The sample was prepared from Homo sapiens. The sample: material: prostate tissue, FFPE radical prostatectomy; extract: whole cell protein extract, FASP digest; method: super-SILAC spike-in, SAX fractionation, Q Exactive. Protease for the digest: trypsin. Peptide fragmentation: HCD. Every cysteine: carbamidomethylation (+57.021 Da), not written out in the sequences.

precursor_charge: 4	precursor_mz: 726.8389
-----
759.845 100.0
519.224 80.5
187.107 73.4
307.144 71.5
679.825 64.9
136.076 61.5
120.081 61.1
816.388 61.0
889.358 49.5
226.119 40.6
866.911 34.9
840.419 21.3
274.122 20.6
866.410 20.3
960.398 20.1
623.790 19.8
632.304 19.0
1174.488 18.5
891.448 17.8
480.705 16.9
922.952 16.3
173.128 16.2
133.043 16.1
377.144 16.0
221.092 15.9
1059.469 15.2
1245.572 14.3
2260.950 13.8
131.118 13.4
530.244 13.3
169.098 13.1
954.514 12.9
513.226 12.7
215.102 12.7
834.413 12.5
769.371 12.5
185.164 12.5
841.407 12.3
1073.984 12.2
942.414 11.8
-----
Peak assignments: 307.144 y_2 +CK | 519.224 y_4 +PD | 632.304 y_5 +L | 769.371 y_6 +H | 1245.572 y_11 | 679.825 y_12++ +L | 759.845 y_13++ +C | 816.388 y_14++ +I | 215.102 b_2 +DV | 1174.488 b_12 | 187.107 a_2 | 226.119 internal PQ | 274.122 internal IC | 377.144 internal GGFD | 120.081 immonium F | 133.043 immonium C(cam)
Ranking: {"DVPQSAEGGFDAVICLGNSFAHLPDCK": "90%"}
Modifications: only the fixed ones; Precursor error: +1.6 ppm; Protein: Glycine N-methyltransferase (GNMT, Q14749); Protein positions: 124-150; Taxon: Homo sapiens; Order taken from the database: D1-V2, P3-A12, G17-A21, P24-D25, C26-K27